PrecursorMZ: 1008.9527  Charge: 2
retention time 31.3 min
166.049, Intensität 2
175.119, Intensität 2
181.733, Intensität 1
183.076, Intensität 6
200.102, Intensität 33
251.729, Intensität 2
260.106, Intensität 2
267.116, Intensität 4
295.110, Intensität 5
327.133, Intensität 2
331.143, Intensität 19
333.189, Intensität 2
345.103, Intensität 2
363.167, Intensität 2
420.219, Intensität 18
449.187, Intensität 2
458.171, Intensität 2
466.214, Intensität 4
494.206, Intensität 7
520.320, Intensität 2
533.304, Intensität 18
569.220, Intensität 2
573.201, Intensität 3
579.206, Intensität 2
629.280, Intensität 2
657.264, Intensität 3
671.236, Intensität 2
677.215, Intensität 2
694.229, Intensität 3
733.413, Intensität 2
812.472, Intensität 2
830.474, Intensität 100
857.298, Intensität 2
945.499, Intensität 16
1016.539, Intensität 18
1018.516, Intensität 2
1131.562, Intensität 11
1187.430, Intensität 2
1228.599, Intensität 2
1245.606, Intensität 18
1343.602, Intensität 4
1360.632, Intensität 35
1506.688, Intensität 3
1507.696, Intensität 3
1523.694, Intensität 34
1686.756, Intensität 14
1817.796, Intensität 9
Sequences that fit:
* AQMYYDNDADPSIISGTR - 99%
Modified residues: none; Molecular formula: C85H129N23O32S; Theoretical neutral mass: 2015.8895 Da; Precursor mass error: +0.7 ppm; Intensity explained: 92%; Backbone bonds with an ion: 14 of 17; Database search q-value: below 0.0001; Protein match: Ketol-acid reductoisomerase (NADP(+)) (ilvC, A0A0D8FW30); Location: 2-19; Taxon: Ferrimicrobium acidiphilum; Observed mass: 2015.891 Da; Order not shown by the fragments: A1-Q2, S12-I13, G16-T17
Peaks accounted for: 830.474 y8 | 1360.632 y13 | 1523.694 y14 | 200.102 b2 | 331.143 b3 | 1245.606 y12 | 533.304 y5 | 420.219 y4 | 1016.539 y10 | 945.499 y9 | 1686.756 y15 | 1131.562 y11 | 1817.796 y16 | 494.206 b4 | 183.076 b2-NH3 | 295.110 internal-MY | 267.116 internal-MY-CO | 1343.602 y13-NH3 | 466.214 a4 | 657.264 b5 | 573.201 internal-MYYD | 1187.430 b10 | 333.189 y3 | 733.413 y7 | 175.119 y1 | 458.171 internal-MYY | 327.133 internal-YY | 345.103 internal-DND | 260.106 internal-QM

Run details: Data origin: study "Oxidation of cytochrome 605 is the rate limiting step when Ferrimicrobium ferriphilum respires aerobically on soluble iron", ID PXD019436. This one is from Ferrimicrobium acidiphilum DSM 19497. Experimental condition: strain: DSM 19497; material: cells. The protease used was trypsin. Tandem mass spectra were obtained on Orbitrap Fusion by means of HCD fragmentation.